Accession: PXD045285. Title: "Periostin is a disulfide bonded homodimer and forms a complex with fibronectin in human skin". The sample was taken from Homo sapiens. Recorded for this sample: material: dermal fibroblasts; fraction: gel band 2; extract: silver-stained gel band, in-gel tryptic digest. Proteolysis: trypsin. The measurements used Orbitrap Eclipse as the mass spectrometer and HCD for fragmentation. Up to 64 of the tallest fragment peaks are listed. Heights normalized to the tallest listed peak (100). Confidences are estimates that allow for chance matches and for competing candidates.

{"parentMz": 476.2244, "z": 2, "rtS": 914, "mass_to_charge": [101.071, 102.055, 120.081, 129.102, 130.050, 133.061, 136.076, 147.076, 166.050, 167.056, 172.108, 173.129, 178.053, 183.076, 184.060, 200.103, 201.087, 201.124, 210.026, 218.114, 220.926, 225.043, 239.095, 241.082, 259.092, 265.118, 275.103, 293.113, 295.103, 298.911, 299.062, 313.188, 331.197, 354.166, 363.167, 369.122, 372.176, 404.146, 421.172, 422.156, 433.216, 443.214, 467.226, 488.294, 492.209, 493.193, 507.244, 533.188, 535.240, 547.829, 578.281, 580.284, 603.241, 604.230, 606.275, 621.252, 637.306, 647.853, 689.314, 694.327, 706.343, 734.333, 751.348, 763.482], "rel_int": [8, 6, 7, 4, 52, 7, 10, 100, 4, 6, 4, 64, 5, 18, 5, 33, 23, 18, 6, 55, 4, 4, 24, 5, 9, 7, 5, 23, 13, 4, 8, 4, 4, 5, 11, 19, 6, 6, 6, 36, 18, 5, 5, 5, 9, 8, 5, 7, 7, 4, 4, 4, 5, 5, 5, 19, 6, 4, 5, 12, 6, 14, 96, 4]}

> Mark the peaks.
147.076 -> y1 +Q; 218.114 -> y2 +A; 331.197 -> y3 +I; 200.103 -> b2 +AQ; 363.167 -> b3 +Y; 492.209 -> b4 +E; 621.252 -> b5 +E; 734.333 -> b6 +I; 130.050 -> y1-NH3; 201.087 -> y2-NH3; 313.188 -> y3-H2O; 443.214 -> y4-NH3; 183.076 -> b2-NH3; 603.241 -> b5-H2O; 604.230 -> b5-NH3; 172.108 -> a2; 706.343 -> a6; 241.082 -> int. EE-H2O; 259.092 -> int. EE; 265.118 -> int. YE-CO; 275.103 -> int. YE-H2O; 293.113 -> int. YE; 354.166 -> int. EEI-H2O; 372.176 -> int. EEI; 404.146 -> int. YEE-H2O; 421.172 -> int. QYE; 422.156 -> int. YEE; 535.240 -> int. YEEI; 101.071 -> Q immonium; 102.055 -> E immonium; 136.076 -> Y immonium

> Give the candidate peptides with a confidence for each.
1. AQYEEIAQ: confident

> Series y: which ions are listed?
y1, y2 and y3.

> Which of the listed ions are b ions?
b2, b3, b4, b5 and b6.

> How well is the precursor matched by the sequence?
Using the theoretical m/z of 476.2245, one obtains an error of -0.3 ppm.